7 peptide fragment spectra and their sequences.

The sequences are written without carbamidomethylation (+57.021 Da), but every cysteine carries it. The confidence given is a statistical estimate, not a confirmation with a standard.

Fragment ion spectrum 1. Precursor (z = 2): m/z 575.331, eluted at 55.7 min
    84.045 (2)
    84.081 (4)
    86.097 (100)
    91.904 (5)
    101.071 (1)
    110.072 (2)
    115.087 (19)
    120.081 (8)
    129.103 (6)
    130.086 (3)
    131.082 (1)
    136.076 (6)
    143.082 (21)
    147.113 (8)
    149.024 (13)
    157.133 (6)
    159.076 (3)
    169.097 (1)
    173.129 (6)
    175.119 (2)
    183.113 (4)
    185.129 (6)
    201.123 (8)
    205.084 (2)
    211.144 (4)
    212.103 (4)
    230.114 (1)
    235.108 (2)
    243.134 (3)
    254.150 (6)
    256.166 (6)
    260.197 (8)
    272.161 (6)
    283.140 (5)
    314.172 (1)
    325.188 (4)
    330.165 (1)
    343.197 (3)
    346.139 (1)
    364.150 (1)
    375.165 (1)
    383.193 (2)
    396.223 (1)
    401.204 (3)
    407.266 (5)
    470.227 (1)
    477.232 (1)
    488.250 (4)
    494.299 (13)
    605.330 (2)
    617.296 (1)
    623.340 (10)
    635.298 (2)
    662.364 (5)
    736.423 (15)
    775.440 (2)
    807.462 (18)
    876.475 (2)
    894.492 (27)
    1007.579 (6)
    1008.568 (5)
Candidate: AALSALESFLK
Probability correct: 0.99
Modifications: none
Explained intensity: 83%
Cleavages seen: 9 of 10
Interpreted peaks: 86.097 (imm(L/I)); 894.492 (y(8)); 143.082 (b(2)); 115.087 (a(2)); 807.462 (y(7)); 736.423 (y(6)); 494.299 (y(4)); 623.340 (y(5)); 201.123 (int LS); 147.113 (y(1)); 120.081 (imm(F)); 260.197 (y(2)); 173.129 (int LS-CO); 272.161 (int ALS); 256.166 (b(3)); 1007.579 (y(9)); 157.133 (int AL-CO); 129.103 (y(1)-H2O); 185.129 (int AL); 254.150 (int ALS-H2O); 407.266 (y(3)); 325.188 (b(4)-H2O); 183.113 (int LS-H2O); 84.081 (imm(K-NH3)); 401.204 (int SALE); 130.086 (y(1)-NH3); 343.197 (b(4)); 243.134 (int LE); 159.076 (int SA); 235.108 (int SF); 876.475 (y(8)-H2O); 605.330 (y(5)-H2O); 84.045 (imm(E-H2O)); 330.165 (int LES); 314.172 (int ALE); 364.150 (int ESF); 346.139 (int ESF-H2O); 396.223 (b(5)-H2O); 477.232 (int LESF); 131.082 (int SA-CO)

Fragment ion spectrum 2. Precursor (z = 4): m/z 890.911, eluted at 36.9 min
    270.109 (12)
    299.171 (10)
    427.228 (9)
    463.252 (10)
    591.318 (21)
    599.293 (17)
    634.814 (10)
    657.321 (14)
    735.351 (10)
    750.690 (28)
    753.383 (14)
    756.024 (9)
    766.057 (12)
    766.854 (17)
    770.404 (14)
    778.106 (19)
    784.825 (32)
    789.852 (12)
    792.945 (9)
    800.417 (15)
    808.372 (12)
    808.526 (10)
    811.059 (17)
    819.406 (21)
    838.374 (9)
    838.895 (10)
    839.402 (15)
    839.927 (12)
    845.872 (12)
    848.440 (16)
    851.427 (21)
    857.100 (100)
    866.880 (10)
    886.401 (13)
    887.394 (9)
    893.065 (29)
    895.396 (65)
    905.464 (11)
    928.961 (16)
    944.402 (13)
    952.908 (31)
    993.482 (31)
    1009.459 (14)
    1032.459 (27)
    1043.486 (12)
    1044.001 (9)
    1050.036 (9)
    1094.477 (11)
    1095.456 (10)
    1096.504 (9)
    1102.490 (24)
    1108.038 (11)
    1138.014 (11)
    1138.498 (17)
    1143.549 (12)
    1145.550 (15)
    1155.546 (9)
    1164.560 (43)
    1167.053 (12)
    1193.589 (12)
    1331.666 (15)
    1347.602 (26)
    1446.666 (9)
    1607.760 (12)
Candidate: LNAQTEISEQTAAGELDGGNDVSDLHSSEETNTK
Probability correct: 0.99
Modifications: none
Explained intensity: 32%
Cleavages seen: 17 of 33
Interpreted peaks: 895.396 (y(8)); 952.908 (y(18) 2+); 1032.459 (y(9)); 1347.602 (y(12)); 1102.490 (y(21) 2+); 1145.550 (y(10)); 1009.459 (y(19) 2+); 657.321 (b(6)); 770.404 (b(7)); 753.383 (b(7)-NH3); 886.401 (prec-H2O 4+); 944.402 (y(18)-NH3 2+); 808.372 (y(7)); 1138.014 (y(22) 2+); 463.252 (y(4)); 866.880 (y(16) 2+); 299.171 (b(3)); 1446.666 (y(13)); 838.374 (y(15) 2+); 427.228 (b(4))

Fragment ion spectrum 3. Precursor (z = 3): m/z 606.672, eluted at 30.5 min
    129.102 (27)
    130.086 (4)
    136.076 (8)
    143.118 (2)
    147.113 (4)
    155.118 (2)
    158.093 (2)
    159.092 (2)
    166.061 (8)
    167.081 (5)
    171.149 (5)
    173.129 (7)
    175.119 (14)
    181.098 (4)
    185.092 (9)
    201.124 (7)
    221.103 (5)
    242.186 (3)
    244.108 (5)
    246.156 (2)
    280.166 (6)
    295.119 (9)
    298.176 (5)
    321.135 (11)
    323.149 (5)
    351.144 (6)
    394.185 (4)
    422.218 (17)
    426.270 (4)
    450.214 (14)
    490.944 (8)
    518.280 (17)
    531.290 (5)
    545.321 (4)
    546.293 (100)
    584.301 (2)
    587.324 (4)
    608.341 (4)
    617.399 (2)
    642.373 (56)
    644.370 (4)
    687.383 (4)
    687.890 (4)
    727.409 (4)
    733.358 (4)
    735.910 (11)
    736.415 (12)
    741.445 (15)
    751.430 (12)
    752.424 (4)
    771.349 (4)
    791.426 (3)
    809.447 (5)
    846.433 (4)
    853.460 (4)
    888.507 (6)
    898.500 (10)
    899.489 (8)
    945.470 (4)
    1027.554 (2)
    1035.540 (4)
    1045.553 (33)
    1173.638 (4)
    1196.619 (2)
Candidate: LSFPSIKPDTDQTLKK
Probability correct: 0.90
Modifications: none
Explained intensity: 24%
Cleavages seen: 7 of 15
Interpreted peaks: 1045.553 (y(9)); 129.102 (y(1)-H2O); 736.415 (y(13) 2+ M+1); 735.910 (y(13) 2+); 490.944 (y(13) 3+); 173.129 (a(2)); 201.124 (b(2)); 809.447 (y(14) 2+); 687.890 (y(12) 2+ M+1); 587.324 (y(10) 2+); 147.113 (y(1)); 687.383 (y(12) 2+); 130.086 (y(1)-NH3); 1173.638 (y(10)); 617.399 (y(5))

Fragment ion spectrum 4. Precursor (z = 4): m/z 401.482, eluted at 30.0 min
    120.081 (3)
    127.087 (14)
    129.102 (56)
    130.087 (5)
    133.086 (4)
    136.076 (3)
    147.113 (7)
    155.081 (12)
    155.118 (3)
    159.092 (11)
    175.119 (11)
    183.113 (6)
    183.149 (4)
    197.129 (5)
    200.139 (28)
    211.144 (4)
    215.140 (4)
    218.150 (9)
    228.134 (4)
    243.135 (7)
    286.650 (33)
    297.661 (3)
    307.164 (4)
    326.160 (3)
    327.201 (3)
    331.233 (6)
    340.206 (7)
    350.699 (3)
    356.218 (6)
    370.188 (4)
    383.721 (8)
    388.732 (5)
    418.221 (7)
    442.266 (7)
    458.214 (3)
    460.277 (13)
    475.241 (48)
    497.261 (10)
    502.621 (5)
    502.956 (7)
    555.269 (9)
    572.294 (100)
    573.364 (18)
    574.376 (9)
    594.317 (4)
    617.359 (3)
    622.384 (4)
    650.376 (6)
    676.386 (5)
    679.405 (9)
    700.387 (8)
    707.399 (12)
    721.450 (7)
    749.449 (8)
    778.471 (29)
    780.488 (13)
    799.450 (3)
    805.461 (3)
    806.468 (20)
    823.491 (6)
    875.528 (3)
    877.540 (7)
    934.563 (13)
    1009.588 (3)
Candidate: PGPWRPLVKPGGWR
Probability correct: 0.90
Modifications: none
Explained intensity: 47%
Cleavages seen: 10 of 13
Interpreted peaks: 572.294 (y(5)); 475.241 (y(4)); 286.650 (y(5) 2+); 127.087 (a(2)); 155.081 (b(2)); 159.092 (imm(W)); 175.119 (y(1)); 497.261 (int GPWR); 555.269 (y(5)-NH3); 700.387 (y(6)); 749.449 (int PWRPLV); 502.956 (y(13) 3+ M+1); 418.221 (y(3)); 650.376 (int PWRPL); 676.386 (y(11) 2+); 502.621 (y(13) 3+); 183.149 (int PL-CO); 211.144 (int PL); 594.317 (b(5)); 297.661 (b(5) 2+); 799.450 (y(7)); 458.214 (y(4)-NH3); 1009.588 (y(9)); 350.699 (y(6) 2+)

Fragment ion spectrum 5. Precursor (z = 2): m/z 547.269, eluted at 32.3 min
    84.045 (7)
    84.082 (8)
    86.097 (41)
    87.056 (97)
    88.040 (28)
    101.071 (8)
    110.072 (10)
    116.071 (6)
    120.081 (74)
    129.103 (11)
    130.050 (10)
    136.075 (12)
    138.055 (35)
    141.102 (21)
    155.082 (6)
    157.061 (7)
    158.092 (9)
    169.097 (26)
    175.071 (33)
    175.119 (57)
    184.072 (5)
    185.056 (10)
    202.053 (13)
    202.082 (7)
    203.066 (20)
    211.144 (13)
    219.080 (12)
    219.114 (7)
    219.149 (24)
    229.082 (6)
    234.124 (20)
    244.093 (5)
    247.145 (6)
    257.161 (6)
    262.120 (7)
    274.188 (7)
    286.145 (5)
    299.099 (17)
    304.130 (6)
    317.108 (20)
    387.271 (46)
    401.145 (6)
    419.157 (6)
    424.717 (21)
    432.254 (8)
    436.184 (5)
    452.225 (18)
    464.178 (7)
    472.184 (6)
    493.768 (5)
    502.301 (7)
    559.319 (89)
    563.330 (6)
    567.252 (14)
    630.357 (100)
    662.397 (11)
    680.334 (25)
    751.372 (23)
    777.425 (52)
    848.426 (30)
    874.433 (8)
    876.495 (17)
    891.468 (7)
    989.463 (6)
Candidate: DSNFAGDLVR
Probability correct: 0.99
Modifications: none
Explained intensity: 63%
Cleavages seen: 8 of 9
Interpreted peaks: 630.357 (y(6)); 87.056 (imm(N)); 559.319 (y(5)); 120.081 (imm(F)); 175.119 (y(1)); 777.425 (y(7)); 387.271 (y(3)); 86.097 (imm(L/I)); 175.071 (a(2)); 88.040 (a(1)); 317.108 (b(3)); 234.124 (int NF-CO); 203.066 (b(2)); 299.099 (b(3)-H2O); 185.056 (b(2)-H2O); 158.092 (y(1)-NH3); 262.120 (int NF); 891.468 (y(8)); 202.082 (int SN); 502.301 (y(4)); 464.178 (b(4)); 274.188 (y(2)); 219.114 (int FA); 257.161 (y(2)-NH3); 436.184 (a(4)); 244.093 (int AGD); 184.072 (int SN-H2O)

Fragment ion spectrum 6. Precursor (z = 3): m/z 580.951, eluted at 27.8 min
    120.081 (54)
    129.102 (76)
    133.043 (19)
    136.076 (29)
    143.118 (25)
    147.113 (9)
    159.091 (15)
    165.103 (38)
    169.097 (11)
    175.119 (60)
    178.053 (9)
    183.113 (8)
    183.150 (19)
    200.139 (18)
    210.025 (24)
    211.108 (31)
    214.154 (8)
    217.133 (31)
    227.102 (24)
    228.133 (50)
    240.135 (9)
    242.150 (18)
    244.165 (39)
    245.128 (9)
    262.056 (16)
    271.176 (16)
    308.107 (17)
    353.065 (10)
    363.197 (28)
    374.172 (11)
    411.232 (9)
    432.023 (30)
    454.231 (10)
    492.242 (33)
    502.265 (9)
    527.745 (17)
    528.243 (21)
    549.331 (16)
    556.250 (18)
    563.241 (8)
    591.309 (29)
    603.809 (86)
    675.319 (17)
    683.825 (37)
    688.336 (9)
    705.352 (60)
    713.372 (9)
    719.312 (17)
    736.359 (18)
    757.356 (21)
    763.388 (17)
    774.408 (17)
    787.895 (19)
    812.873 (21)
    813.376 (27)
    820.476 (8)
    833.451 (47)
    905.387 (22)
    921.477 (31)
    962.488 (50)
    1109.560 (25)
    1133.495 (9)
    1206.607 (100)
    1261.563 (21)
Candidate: VQFCPFEKNVESTR
Probability correct: 0.99
Modifications: only the fixed ones
Explained intensity: 55%
Cleavages seen: 11 of 13
Interpreted peaks: 1206.607 (y(10)); 603.809 (y(10) 2+); 175.119 (y(1)); 705.352 (y(6)); 120.081 (imm(F)); 962.488 (y(8)); 228.133 (b(2)); 833.451 (y(7)); 683.825 (y(11) 2+); 492.242 (y(4)); 211.108 (b(2)-NH3); 217.133 (int PF-CO); 591.309 (y(5)); 363.197 (y(3)); 813.376 (y(13)-NH3 2+ M+1); 1109.560 (y(9)); 757.356 (y(12) 2+); 812.873 (y(13)-NH3 2+); 133.043 (imm(C(cam))); 200.139 (a(2)); 308.107 (int FC); 675.319 (y(11)-NH3 2+); 374.172 (int PFE); 1133.495 (b(9)-NH3); 245.128 (int PF); 502.265 (int PFEK)

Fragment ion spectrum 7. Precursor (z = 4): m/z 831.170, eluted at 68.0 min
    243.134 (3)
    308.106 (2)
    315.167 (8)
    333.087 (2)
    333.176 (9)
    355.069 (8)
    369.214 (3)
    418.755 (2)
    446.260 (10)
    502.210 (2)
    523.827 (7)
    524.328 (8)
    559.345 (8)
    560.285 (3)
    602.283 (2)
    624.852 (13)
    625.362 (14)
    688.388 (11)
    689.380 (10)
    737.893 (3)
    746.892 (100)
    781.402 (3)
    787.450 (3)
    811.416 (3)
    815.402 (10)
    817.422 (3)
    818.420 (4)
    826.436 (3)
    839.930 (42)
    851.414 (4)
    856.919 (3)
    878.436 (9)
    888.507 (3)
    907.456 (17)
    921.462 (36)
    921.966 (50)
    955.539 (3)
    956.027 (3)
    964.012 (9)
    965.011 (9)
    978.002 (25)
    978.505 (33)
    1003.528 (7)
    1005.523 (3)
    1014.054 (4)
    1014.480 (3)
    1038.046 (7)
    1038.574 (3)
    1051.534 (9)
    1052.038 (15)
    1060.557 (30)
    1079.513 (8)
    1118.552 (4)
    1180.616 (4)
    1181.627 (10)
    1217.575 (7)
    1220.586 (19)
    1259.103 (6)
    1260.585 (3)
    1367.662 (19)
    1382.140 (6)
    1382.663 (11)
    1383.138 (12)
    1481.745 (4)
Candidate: RRPVVVEPISDEDWYLFCGDTVEILEGK
Probability correct: 0.99
Modifications: only the fixed ones
Explained intensity: 73%
Cleavages seen: 17 of 27
Interpreted peaks: 746.892 (b(13) 2+); 921.966 (b(15) 2+ M+1); 839.930 (b(14) 2+); 921.462 (b(15) 2+); 978.505 (b(16) 2+ M+1); 1060.557 (y(10)); 978.002 (b(16) 2+); 1367.662 (y(12)); 1220.586 (y(11)); 1052.038 (b(17) 2+ M+1); 624.852 (b(11) 2+); 688.388 (y(6)); 446.260 (y(4)); 689.380 (b(12) 2+); 1051.534 (b(17) 2+); 333.176 (y(3)); 524.328 (b(9) 2+ M+1); 559.345 (y(5)); 315.167 (y(3)-H2O); 523.827 (b(9) 2+); 1003.528 (y(9)); 1217.575 (b(20) 2+); 1259.103 (b(21)-H2O 2+); 1382.140 (b(23) 2+); 243.134 (int EI); 787.450 (y(7)); 560.285 (b(14) 3+); 888.507 (y(8)); 737.893 (b(13)-H2O 2+); 602.283 (y(11)-NH3 2+); 418.755 (b(7) 2+); 333.087 (int CGD); 308.106 (int FC)

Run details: The biological source of the sample is Homo sapiens. Sample details: strain: HEK293T; material: cells; treatment: paclitaxel (mitotic arrest); time: mitosis; medium: DMEM with 10% fetal bovine serum; extract: anti-FLAG immunoprecipitation, in-gel digest. Proteolysis was carried out with trypsin. MS2 spectra: HCD, acquired on Q Exactive HF.